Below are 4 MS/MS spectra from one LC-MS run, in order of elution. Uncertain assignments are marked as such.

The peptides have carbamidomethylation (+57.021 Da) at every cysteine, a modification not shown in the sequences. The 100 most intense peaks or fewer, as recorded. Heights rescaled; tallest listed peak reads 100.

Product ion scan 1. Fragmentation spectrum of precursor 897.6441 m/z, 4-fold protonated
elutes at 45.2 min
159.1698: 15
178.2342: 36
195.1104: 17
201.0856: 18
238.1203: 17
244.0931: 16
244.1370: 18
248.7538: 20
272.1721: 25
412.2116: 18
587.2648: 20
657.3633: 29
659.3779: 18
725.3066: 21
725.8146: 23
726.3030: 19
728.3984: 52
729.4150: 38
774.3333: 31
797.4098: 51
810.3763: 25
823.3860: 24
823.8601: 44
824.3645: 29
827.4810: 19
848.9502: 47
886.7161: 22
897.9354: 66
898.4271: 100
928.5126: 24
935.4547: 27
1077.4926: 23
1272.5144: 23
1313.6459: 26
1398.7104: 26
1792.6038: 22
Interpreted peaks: 272.1721 y2 | 657.3633 y7 | 728.3984 y8 | 827.4810 y9 | 928.5126 y10 | 244.1370 b2 | 810.3763 b7 | 725.3066 b14^2 | 725.8146 b14^2 iso1
Peptide matches:
  SRPPEQDGSGGDHEPVPS(+79.97)EPGS(+79.97)PTTTVAATAAAPR picked at isotope +1 (confidence 35%)
  SRPPEQDGSGGDHEPVPSEPGS(+79.97)PT(+79.97)TTVAATAAAPR picked at isotope +1 (confidence 5%)
These differ only in where the modification sits.

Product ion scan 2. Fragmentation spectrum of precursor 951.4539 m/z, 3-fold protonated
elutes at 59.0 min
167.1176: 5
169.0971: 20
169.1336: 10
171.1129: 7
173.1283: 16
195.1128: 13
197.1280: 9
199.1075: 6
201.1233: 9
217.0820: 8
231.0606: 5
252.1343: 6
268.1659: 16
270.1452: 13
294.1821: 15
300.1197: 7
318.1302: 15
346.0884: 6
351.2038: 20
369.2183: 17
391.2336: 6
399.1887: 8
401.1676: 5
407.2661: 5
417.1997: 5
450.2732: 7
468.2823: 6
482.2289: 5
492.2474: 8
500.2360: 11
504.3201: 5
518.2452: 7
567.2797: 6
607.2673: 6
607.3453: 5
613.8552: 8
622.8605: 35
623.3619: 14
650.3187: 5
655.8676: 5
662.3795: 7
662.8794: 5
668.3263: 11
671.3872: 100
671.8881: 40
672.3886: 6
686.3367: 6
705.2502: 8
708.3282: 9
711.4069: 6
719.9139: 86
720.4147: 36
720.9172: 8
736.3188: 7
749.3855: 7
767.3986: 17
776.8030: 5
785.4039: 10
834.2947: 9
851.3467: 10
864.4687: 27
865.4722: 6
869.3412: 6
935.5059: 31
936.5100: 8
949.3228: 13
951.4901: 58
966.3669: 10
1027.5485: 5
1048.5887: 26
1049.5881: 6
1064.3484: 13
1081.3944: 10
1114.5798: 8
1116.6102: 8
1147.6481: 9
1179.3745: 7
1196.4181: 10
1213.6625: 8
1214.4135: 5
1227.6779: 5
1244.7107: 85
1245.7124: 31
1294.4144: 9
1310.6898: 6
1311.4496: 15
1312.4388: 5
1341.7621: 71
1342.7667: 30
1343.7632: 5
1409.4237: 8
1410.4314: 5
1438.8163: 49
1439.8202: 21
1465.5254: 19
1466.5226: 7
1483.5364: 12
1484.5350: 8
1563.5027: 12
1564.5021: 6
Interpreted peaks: 369.2183 y3 | 468.2823 y4 | 1027.5485 y10 | 1114.5798 y11 | 1227.6779 y12 | 171.1129 b2 | 1310.6898 y13-H3PO4 | 655.8676 y13-H3PO4^2 | 1116.6102 y23-H3PO4^2
Peptide matches:
  AVSS(+79.97)PPTSPRPGSAAT(+79.97)ISSSASNIVPPR picked at isotope +1 (confidence 25%)
  AVS(+79.97)SPPTSPRPGSAAT(+79.97)ISSSASNIVPPR picked at isotope +1 (confidence 5%)
  AVSS(+79.97)PPTS(+79.97)PRPGSAATISSSASNIVPPR picked at isotope +1 (confidence 5%)
  AVSS(+79.97)PPTSPRPGS(+79.97)AATISSSASNIVPPR picked at isotope +1 (confidence 5%)
These differ only in where the modification sits.

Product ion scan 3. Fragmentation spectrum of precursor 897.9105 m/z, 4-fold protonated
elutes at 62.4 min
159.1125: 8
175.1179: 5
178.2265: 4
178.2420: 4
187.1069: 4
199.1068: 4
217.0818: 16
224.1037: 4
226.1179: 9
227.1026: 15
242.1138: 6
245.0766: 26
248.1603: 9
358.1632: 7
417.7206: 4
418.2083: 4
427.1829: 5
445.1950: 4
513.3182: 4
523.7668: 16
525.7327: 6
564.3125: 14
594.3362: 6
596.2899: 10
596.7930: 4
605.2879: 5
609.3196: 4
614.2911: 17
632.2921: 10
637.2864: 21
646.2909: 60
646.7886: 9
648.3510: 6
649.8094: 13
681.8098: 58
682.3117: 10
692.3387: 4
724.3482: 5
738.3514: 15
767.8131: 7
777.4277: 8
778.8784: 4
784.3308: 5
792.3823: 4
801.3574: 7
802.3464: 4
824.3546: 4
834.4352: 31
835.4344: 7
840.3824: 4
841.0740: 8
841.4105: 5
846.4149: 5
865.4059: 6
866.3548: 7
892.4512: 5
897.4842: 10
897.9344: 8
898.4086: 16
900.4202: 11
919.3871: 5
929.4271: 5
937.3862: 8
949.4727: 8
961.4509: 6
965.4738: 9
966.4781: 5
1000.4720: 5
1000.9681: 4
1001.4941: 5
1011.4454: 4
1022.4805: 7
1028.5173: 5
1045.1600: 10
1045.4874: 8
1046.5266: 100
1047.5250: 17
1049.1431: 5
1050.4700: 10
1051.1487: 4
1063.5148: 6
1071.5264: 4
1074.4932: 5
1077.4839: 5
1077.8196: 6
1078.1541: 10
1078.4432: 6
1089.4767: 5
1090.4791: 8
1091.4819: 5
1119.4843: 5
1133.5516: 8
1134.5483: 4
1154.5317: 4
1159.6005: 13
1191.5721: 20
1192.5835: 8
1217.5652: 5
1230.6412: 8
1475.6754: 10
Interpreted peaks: 248.1603 y2 | 648.3510 y6 | 1133.5516 y10 | 900.4202 y25^3 | 929.4271 y26^3 | 1077.4839 y30^3 | 245.0766 b2 | 358.1632 b3 | 445.1950 b4 | 802.3464 b7 | 801.3574 b15^2 | 427.1829 b4-H2O | 784.3308 b7-H2O | 217.0818 a2 | 1077.8196 y30^3 iso1 | 1078.1541 y30^3 iso2 | 1134.5483 y10 iso1
Peptide matches:
  DELSLEDSSRGESPVTADVSRGS(+79.97)PECVGLTETK picked at isotope +1 (confidence 30%)
  DELSLEDSSRGES(+79.97)PVTADVSRGSPECVGLTETK picked at isotope +1 (confidence 30%)
  DELSLEDS(+79.97)SRGESPVTADVSRGSPECVGLTETK picked at isotope +1 (confidence 5%)
  DELSLEDSSRGESPVTADVS(+79.97)RGSPECVGLTETK picked at isotope +1 (confidence 5%)
These differ only in where the modification sits.

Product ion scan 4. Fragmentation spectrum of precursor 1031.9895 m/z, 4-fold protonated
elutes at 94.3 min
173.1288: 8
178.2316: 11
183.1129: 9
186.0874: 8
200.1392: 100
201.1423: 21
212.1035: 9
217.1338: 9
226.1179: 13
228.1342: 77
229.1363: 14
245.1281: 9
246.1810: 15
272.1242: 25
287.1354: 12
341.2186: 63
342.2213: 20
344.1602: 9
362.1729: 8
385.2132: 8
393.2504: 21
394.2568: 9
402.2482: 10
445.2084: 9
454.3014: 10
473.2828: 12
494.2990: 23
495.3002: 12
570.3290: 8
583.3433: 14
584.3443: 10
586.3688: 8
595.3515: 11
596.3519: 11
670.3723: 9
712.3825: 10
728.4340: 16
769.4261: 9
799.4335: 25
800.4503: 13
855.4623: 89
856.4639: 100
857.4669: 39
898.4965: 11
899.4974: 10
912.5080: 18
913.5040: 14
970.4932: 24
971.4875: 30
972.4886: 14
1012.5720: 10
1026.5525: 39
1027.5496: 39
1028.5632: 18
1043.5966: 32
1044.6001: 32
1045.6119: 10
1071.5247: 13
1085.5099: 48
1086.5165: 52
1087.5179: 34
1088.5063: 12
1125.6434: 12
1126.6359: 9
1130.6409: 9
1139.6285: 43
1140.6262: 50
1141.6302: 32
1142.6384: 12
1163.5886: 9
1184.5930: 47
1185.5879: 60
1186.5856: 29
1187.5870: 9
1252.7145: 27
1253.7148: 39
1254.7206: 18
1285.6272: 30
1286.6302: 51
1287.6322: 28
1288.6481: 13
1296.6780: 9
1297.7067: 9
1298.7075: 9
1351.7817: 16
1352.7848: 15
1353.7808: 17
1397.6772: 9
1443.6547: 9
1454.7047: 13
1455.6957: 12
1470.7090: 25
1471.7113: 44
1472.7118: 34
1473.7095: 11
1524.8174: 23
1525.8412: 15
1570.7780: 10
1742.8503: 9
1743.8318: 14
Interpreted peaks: 402.2482 y4 | 473.2828 y5 | 586.3688 y6 | 728.4340 y8 | 1043.5966 y11 | 1130.6409 y12 | 385.2132 y4-NH3 | 800.4503 y17-H2O^2 | 1044.6001 y11 iso1 | 1045.6119 y11 iso2
Peptide matches:
  S(+79.97)SQGSSMEIDPQATEPGQLRPDDSLTVSSPFAAAIAGAVR picked at isotope +1 (confidence 10%)
  SSQGS(+79.97)SMEIDPQATEPGQLRPDDSLTVSSPFAAAIAGAVR picked at isotope +1 (confidence 10%)
  SS(+79.97)QGSSMEIDPQATEPGQLRPDDSLTVSSPFAAAIAGAVR picked at isotope +1 (confidence 10%)
  SSQGSS(+79.97)MEIDPQATEPGQLRPDDSLTVSSPFAAAIAGAVR picked at isotope +1 (confidence 10%)
These differ only in where the modification sits.

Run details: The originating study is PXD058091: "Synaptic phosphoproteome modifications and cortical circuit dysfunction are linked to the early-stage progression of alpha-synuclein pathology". organism=Mus musculus. Sample details: strain: C57; material: sensorimotor cortex homogenate; treatment: monomeric alpha-synuclein (control); time: 3 months post-injection; extract: phosphopeptide enrichment (PolyMAC). Peptides were produced with trypsin as the protease. MS instrument: Orbitrap Fusion Lumos | fragmentation: HCD.